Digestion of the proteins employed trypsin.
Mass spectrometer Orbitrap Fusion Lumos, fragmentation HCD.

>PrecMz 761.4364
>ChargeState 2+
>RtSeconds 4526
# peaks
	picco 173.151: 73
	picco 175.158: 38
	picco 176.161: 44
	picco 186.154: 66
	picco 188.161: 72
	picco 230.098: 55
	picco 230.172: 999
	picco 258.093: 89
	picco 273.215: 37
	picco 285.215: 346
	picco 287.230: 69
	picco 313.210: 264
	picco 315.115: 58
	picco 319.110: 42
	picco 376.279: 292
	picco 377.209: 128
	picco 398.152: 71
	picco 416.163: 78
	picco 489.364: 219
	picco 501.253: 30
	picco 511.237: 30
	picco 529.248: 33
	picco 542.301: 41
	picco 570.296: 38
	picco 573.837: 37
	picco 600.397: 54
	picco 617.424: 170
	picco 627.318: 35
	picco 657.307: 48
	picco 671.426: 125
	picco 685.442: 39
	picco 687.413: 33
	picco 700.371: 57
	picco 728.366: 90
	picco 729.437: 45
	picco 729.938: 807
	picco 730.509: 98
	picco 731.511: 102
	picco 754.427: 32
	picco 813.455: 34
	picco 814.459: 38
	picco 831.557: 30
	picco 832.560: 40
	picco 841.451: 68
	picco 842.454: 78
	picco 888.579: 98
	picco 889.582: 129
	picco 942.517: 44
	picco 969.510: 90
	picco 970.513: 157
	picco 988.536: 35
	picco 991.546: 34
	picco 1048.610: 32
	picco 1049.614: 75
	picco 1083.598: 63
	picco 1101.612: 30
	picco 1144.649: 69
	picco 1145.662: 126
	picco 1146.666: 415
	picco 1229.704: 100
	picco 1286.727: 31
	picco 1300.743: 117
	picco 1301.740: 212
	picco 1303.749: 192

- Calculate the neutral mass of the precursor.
  The calculation (m/z − 1.00728) × 2 returns 1520.858 Da.

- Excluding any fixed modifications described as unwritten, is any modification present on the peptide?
  Yes, namely a TMT 6/10/11-plex tag on the N-terminus, oxidation on M1, carbamidomethylation on C3 and a TMT 6/10/11-plex tag on K9.

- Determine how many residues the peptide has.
  Residues: 9.

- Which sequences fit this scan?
  [TMT6plex]-M[Oxidation]PC[Carbamidomethyl]GTLQLK[TMT6plex]
Match confidence: 99%

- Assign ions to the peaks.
  376.279  y1 +K[TMT6plex]
489.364  y2 +L
617.424  y3 +Q
730.509  y4 +L
831.557  y5 +T
888.579  y6 +G
1048.610  y7 +C[Carbamidomethyl]
1145.662  y8 +P
377.209  b1 +[TMT6plex]-M[Oxidation]
600.397  y3-NH3
570.296  b3-CH4SO
627.318  b4-CH4SO
728.366  b5-CH4SO
841.451  b6-CH4SO
969.510  b7-CH4SO
729.437  parent-CH4SO 2+
230.172  intact tag

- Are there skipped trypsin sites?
  No.